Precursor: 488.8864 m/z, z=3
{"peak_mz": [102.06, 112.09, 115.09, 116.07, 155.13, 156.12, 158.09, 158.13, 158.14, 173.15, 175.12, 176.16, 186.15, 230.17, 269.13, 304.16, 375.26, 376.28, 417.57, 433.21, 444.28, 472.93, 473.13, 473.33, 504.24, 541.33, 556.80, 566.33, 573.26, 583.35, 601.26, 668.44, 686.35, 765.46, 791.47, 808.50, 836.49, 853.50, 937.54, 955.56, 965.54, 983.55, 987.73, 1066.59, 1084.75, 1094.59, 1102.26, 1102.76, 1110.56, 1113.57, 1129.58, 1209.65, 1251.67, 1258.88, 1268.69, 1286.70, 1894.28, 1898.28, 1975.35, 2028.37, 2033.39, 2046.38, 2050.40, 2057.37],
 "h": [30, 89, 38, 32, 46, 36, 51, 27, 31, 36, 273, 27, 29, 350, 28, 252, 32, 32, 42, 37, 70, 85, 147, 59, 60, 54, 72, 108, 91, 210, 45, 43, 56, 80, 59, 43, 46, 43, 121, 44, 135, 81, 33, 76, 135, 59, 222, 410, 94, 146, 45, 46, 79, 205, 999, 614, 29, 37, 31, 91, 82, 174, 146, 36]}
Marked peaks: y1+ +R at 175.12; y2+ +E at 304.16; y3+ +E at 433.21; y4+ +A at 504.24; y1-NH3+ at 158.09; y5-H3PO4+ at 573.26; y6-H3PO4+ at 686.35; b4-H3PO4+ at 583.35; immonium E at 102.06; immonium R-NH3 at 112.09; cleaved tag at 230.17
Likeliest peptide: [TMT6plex]-AGS[Phospho]RLS[Phospho]AEER
Confidence: strong
Other contenders: n/a
Modified residues: a TMT 6/10/11-plex tag on the N-terminus, phosphorylation on S3 and phosphorylation on S6
Chemical formula: C50[13C]4H96N17[15N]O25P2
Theoretical neutral mass: 1463.6374 Da
Backbone bonds with an ion: 4 of 9
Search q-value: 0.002
From protein: Syntaxin-12 (STX12, Q86Y82)
Residues: 137-146
Protein's organism: Homo sapiens

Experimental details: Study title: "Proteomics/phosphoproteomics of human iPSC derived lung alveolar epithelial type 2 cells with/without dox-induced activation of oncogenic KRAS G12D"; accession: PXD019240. Sample source (organism): Homo sapiens. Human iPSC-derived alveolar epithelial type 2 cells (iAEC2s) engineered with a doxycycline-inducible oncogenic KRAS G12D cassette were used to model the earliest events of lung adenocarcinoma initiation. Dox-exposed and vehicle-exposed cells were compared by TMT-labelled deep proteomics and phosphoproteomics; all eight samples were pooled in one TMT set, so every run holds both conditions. Experimental condition: strain: iPSC line with NKX2-1 GFP and SFTPC tdTomato reporters; material: iPSC-derived alveolar epithelial type 2 cells; genotype: doxycycline-inducible KRAS G12D in AAVS1; extract: phosphopeptide enrichment; tmt mix: doxycycline vs vehicle. The protease used was trypsin. The spectra were recorded on Q Exactive HF-X. Charge deconvolution was applied to those fragments whose charge was readable.